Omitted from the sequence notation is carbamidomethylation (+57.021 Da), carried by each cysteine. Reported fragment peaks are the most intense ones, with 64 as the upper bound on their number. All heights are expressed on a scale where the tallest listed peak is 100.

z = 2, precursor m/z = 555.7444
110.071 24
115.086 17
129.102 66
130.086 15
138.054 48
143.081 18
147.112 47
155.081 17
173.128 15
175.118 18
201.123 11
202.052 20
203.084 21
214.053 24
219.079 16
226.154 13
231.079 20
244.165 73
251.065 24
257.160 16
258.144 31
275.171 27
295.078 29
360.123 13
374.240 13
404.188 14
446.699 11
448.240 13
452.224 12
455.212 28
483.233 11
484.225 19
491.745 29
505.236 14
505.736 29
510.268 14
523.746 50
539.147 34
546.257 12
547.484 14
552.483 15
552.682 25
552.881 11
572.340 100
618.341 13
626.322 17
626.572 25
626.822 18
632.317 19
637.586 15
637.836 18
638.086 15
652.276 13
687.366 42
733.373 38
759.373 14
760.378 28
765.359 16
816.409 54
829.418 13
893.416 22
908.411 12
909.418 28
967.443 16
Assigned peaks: 147.112 = y1+; 275.171 = y2+; 374.240 = y3+; 572.340 = y5+; 687.366 = y6+; 816.409 = y7+; 295.078 = b2+; 539.147 = b4+; 129.102 = y1-H2O+; 130.086 = y1-NH3+; 257.160 = y2-H2O+; 258.144 = y2-NH3+; 231.079 = b2-CH4SO+; 360.123 = b3-CH4SO+; 523.746 = prec-CH4SO++
Suggested sequence: M[Oxidation]M[Oxidation]EDPTVQK
Confidence: near certain, 99%
Modifications: oxidation on M1 and oxidation on M2
Calculated mass: 1109.4733 Da
Intensity explained: 37%
Bond coverage: 6 of 8
Order not fixed by the main ion series: P5-T6

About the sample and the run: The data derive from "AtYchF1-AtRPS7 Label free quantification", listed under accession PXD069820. The sample is from Arabidopsis thaliana. Sample details: material: whole seedlings; time: 11 days old. The peptides result from digestion with trypsin. Instrument and fragmentation method: Orbitrap Fusion Lumos, HCD.